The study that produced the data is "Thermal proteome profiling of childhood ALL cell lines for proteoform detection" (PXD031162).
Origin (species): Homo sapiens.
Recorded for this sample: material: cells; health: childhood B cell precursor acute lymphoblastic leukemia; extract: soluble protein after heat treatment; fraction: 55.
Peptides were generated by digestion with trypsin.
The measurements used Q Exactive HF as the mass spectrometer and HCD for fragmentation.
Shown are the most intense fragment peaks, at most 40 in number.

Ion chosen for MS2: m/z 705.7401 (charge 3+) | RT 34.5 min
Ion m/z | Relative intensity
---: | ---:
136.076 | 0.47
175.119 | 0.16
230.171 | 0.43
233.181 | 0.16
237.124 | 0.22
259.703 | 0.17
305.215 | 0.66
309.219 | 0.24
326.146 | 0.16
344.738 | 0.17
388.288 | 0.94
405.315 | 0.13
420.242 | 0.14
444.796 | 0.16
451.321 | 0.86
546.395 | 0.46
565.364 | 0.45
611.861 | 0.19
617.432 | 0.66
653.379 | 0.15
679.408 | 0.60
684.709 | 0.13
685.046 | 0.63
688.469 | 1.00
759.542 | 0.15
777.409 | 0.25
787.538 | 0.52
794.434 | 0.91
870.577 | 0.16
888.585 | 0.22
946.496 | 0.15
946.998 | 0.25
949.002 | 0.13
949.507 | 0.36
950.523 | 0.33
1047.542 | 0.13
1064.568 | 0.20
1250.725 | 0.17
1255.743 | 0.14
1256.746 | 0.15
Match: K[TMTpro]LAAVTYNGVDNNK[TMTpro]
Confidence: moderate, 80%
Runners-up: [TMTpro]-KLAAVTYNGVDNNK[TMTpro], very low, 20%
These differ only in where the modification sits.
Protein's organism: Homo sapiens
Peak assignments, taking the likeliest candidate:
b4: 688.47
y4: 794.43
y1: 451.32
b3: 617.43
tag ion: 305.22
y3: 679.41
b5: 787.54
imm. Y: 136.08
b2: 546.40
y2: 565.36
y6: 950.52
y4-NH3: 777.41
b3^2: 309.22
b6: 888.59
y7: 1064.57
b9^2: 611.86
b4^2: 344.74
b6-H2O: 870.58
b6^2: 444.80
a5: 759.54
y7-NH3: 1047.54
a1: 405.32